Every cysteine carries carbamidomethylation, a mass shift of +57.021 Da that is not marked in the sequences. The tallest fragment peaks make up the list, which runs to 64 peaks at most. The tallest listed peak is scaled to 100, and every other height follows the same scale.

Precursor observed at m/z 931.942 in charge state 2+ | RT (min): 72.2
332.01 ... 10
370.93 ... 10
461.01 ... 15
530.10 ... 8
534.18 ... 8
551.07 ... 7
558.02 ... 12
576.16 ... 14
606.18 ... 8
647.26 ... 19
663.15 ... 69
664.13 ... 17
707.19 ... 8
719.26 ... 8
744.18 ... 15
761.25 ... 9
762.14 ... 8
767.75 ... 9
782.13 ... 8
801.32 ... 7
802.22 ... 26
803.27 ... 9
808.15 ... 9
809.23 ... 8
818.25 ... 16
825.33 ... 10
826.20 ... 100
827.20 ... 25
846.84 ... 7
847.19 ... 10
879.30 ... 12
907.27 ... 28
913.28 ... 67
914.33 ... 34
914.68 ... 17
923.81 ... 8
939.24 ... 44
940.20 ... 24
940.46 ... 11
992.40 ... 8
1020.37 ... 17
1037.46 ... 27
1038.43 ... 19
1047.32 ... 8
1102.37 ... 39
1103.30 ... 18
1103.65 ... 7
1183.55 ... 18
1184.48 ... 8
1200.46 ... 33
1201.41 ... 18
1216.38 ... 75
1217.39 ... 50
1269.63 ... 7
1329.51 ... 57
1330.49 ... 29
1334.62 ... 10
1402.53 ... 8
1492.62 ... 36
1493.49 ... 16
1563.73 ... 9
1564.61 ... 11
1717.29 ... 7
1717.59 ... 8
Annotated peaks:
332.01  y3 +GQK
576.16  y5 +DE
663.15  y6 +S
826.20  y7 +Y
939.24  y8 +L
1102.37  y9 +Y
1216.38  y10 +N
1329.51  y11 +L
1492.62  y12 +Y
1563.73  y13 +A
782.13  y13++
846.84  y14++ +E
370.93  b4
534.18  b5 +Y
647.26  b6 +L
761.25  b7 +N
1037.46  b9 +YL
1200.46  b10 +Y
1402.53  b12 +SD
808.15  y7-H2O
744.18  b7-NH3
907.27  b8-NH3
1020.37  b9-NH3
1183.55  b10-NH3
1269.63  b11-H2O
461.01  y4 or y8-H2O++
923.81  precursor-NH3++
664.13  y6 M+1
827.20  y7 M+1
940.20  y8 M+1
1038.43  b9 M+1
1103.30  y9 M+1
1184.48  b10-NH3 M+1
1201.41  b10 M+1
1217.39  y10 M+1
1330.49  y11 M+1
1493.49  y12 M+1
Match: VAEAYLNYLYSDEGQK
Assignment confidence: 0.99
Could also be: none
Mods: none; Formula: C84H123N19O29; Calculated mass: 1861.8734 Da; Cleavages seen: 12 of 15; Neutral mass: 1861.869 Da; Residues the ladder does not order: V1-A2, G14-K16

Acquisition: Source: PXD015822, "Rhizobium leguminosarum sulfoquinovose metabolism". Sample source (organism): Rhizobium cf. leguminosarum. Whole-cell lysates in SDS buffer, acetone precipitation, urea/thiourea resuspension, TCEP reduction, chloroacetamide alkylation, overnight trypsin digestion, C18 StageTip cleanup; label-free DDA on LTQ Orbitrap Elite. Experimental condition: material: whole cell lysate; treatment: sulfoquinovose. The proteins underwent trypsin digestion. Recorded with CID fragmentation (instrument: LTQ Orbitrap Elite). Fragment tolerance: 0.5 m/z.